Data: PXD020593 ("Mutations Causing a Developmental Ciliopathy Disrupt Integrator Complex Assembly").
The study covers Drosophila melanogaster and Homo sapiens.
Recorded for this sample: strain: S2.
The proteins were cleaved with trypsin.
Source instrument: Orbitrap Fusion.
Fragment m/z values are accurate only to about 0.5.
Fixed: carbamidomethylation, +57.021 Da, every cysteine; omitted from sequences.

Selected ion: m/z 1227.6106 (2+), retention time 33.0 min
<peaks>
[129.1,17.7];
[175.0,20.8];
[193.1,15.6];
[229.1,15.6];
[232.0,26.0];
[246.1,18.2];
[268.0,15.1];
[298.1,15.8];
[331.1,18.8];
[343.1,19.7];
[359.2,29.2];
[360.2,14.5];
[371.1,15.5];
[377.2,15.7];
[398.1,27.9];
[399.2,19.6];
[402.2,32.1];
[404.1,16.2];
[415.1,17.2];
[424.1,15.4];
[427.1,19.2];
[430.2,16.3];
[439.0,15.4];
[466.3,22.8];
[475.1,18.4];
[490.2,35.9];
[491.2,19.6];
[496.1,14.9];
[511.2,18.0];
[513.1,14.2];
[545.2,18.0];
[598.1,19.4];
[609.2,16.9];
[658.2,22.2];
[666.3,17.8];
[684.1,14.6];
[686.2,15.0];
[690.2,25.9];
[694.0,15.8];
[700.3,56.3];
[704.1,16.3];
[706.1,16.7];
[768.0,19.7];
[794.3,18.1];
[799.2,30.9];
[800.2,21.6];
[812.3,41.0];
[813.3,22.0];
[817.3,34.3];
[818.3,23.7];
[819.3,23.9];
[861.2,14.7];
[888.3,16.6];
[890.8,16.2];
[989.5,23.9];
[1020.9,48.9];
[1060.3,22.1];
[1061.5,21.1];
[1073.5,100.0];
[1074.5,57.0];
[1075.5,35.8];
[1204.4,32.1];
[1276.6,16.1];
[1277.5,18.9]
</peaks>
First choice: IGEDPNGEPNNLMPYIAQVAVGR (probable, 90%)
Chemical formula: C106H168N30O35S
Calculated monoisotopic mass: 2453.2009 Da
Cleavages seen: 10 of 22
From protein: UDP-glucose 4-epimerase (Gale, Q9W0P5)
Position in protein: 198-220
Protein's organism: Drosophila melanogaster
Residues the ladder does not order: I1-D4, P5-E8, P9-L12, P14-Y15, A17-V19
Identified fragments: 175.0 -> y1, 232.0 -> y2, 331.1 -> y3, 402.2 -> y4, 415.1 -> b4, 598.1 -> a6, 609.2 -> b6-NH3, 700.3 -> y7, 812.3 -> b8, 813.3 -> y8, 1020.9 -> y19^2, 1073.5 -> y10, 1074.5 -> y10 iso1, 1204.4 -> y11